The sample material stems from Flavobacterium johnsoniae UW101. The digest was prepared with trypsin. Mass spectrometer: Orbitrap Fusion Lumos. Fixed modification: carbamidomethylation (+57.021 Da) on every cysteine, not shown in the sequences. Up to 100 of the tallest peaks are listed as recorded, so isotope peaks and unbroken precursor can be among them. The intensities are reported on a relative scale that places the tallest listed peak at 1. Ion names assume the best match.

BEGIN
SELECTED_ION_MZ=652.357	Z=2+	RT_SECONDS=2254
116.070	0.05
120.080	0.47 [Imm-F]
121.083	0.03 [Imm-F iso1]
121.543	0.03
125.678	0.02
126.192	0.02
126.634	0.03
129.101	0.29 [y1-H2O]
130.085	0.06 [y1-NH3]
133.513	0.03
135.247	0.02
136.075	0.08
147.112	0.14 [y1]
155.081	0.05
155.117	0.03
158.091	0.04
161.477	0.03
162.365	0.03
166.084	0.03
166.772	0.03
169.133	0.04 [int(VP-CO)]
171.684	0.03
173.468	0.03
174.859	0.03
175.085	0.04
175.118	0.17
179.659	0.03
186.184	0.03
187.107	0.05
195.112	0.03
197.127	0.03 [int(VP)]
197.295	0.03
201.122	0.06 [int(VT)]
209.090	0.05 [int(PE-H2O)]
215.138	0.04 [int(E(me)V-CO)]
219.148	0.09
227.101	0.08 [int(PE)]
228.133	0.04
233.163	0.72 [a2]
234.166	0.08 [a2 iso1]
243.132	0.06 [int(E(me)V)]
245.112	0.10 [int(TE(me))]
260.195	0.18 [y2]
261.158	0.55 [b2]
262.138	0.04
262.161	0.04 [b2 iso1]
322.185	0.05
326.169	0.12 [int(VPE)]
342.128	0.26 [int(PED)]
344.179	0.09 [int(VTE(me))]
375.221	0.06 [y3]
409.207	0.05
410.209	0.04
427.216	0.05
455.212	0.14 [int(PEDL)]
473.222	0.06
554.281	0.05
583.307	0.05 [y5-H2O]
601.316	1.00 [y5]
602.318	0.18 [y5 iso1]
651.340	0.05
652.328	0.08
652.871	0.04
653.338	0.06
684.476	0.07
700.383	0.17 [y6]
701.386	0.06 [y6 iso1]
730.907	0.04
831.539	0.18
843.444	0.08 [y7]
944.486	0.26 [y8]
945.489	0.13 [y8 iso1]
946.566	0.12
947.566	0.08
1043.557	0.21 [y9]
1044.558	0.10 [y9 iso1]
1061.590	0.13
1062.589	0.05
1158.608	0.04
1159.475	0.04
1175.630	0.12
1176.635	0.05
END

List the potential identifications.
LFVTE(me)VPEDLK [90%]